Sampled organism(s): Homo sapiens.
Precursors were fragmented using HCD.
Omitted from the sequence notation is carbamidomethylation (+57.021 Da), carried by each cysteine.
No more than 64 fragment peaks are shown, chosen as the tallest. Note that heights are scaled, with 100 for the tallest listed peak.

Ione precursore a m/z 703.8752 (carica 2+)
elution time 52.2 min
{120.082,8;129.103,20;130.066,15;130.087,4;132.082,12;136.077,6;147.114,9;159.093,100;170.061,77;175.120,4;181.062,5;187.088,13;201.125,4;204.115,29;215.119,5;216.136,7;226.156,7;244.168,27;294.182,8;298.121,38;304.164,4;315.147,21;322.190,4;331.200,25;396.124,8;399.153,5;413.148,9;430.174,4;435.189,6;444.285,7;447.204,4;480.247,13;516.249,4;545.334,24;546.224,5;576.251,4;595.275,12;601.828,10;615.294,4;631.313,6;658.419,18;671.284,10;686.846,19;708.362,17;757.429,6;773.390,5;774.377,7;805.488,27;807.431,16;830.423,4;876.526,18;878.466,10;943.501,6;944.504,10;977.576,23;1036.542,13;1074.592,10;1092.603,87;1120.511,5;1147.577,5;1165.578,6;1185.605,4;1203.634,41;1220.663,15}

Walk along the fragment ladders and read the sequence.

The precursor at m/z 703.8752, charge 2+, has a neutral mass of 1405.736 Da.

With water plus a proton (19.018) as the starting point, the y ladder from the C-terminus reads:
y1 147.114: +128.096 = K
y2 244.168: +97.054 = P
y3 331.200: +87.032 = S
y4 444.285: +113.085 = L/I
y5 545.334: +101.049 = T
y6 658.419: +113.085 = L/I
y7 805.488: +147.069 = F
y8 876.526: +71.038 = A
y9 977.576: +101.050 = T
y10 1092.603: +115.027 = D
y11 1220.663: +128.060 = Q
Beyond the last y ion, up to the whole peptide (MH+): 186.08 = W

From the N-terminus, the b series, with one proton (1.007) as its origin:
b2 315.147: +314.140 = maybe Q + W; order not shown
b3 430.174: +115.027 = D

The peptide in the match is WQDTAFITLSPK, at 1405.724 Da by calculation. The ladders do not distinguish L from I.

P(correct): 0.99
Ions assigned: Imm-F 120.082, y1-H2O 129.103, y1-NH3 130.087, y1 147.114, Imm-W 159.093, int(LS) 201.125, y2-H2O 226.156, y2 244.168, b2-NH3 298.121, b2 315.147, y3 331.200, b3-NH3 413.148, b3 430.174, int(DTAF) 435.189, y4 444.285, y5 545.334, y11-H2O²⁺ 601.828, y6 658.419, y7 805.488, y8 876.526, y9 977.576, y10-H2O 1074.592, y10 1092.603, y11-NH3 1203.634, y11 1220.663